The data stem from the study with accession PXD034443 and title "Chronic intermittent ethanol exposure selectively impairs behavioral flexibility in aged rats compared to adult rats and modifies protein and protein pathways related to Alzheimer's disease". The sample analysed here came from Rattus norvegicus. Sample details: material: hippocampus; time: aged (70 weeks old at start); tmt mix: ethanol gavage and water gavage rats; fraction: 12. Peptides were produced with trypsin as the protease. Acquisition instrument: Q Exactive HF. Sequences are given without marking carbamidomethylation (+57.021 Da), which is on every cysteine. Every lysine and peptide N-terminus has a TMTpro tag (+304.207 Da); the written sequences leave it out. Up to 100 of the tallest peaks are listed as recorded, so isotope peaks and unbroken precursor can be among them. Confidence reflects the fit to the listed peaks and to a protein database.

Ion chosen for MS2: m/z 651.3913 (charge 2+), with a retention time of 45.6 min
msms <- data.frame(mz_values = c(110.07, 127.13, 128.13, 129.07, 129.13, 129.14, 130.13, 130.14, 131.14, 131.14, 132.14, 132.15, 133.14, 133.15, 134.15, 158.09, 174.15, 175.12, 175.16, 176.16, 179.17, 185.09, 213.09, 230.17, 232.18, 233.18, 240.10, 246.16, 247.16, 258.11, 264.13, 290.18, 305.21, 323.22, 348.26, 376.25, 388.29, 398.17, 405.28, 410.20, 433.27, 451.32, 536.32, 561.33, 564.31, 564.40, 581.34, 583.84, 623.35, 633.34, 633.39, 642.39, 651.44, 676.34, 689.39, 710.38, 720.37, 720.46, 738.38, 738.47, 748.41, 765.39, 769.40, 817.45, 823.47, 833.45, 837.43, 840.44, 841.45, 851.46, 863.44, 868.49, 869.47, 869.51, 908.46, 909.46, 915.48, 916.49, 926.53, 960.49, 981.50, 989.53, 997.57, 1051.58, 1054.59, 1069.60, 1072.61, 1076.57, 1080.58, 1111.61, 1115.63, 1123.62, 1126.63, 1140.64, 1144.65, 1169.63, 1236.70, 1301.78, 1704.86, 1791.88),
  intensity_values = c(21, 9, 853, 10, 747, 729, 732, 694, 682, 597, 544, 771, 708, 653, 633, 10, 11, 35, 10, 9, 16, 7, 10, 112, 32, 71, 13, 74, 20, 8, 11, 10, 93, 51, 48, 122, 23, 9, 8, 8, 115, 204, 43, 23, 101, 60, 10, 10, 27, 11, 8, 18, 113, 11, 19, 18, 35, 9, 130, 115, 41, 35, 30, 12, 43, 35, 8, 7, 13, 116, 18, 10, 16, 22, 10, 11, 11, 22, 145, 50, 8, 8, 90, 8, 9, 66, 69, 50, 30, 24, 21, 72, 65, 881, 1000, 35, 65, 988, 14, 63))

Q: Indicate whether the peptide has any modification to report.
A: No reportable modification.

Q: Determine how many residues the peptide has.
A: A total of 7 residues.

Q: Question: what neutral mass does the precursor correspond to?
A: By the relation M = (m/z − 1.00728) × 2, M is 1300.768 Da.

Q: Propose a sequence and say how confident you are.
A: AGMSSLK 98%

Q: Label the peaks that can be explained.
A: 127.13 = reporter; 128.13 = reporter; 129.13 = reporter; 129.14 = reporter; 130.13 = reporter; 130.14 = reporter; 131.14 = reporter; 131.14 = reporter; 132.14 = reporter; 132.15 = reporter; 133.14 = reporter; 133.15 = reporter; 134.15 = reporter; 305.21 = whole tag; 348.26 = a_1; 376.25 = b_1; 405.28 = a_2; 433.27 = b_2; 451.32 = y_1; 536.32 = a_3; 564.31 = b_3; 564.40 = y_2; 633.34 = b_4-H2O; 642.39 = parent-H2O^2; 710.38 = a_5; 720.37 = b_5-H2O; 720.46 = y_4-H2O; 738.38 = b_5; 738.47 = y_4; 823.47 = a_6; 833.45 = b_6-H2O; 851.46 = b_6; 869.51 = y_5; 926.53 = y_6; 1301.78 = parent

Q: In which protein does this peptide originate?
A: T-complex protein 1 subunit zeta (Cct6a, F7ELS2), residues 556 to 562.